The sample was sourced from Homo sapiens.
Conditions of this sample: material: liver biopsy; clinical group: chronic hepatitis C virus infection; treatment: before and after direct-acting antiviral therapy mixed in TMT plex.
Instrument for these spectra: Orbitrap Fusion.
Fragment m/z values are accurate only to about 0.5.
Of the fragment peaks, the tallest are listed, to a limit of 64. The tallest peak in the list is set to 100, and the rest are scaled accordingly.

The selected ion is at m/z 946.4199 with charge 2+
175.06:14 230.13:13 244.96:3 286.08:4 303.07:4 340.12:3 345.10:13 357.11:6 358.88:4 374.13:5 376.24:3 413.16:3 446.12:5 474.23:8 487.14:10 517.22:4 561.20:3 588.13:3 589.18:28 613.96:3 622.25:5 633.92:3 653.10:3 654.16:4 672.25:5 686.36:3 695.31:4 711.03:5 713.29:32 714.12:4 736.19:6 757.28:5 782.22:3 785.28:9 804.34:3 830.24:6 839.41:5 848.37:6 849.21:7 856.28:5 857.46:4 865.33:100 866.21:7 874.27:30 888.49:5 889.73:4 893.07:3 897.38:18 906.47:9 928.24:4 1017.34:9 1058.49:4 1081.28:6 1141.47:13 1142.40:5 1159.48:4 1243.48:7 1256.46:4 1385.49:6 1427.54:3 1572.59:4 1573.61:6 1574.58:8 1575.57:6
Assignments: 175.06 = y1, 286.08 = y2-NH3, 303.07 = y2, 345.10 = b1, 374.13 = y3, 446.12 = a2, 474.23 = b2, 487.14 = y4, 561.20 = a3, 589.18 = b3, 695.31 = y6-H2O, 713.29 = y6, 714.12 = y6 isotope, 736.19 = b4, 782.22 = y7-H3PO4, 849.21 = b5, 897.38 = prec-H3PO4^2+, 1058.49 = y9-H3PO4, 1081.28 = b7-H3PO4, 1572.59 = b11-NH3
Proposed peptides:
1. (tmt)-DEDM(ox)LYS(ph)PELAQR (prob. 99%)
Chemical formula: C74[13C]4H124N18[15N]O31PS; Calculated mass: 1890.8274 Da; Bond coverage: 10 of 12; From protein: WW domain-binding protein 11 (WBP11, Q9Y2W2); Species: Homo sapiens; Order not shown by the fragments: Y6-S7, P8-E9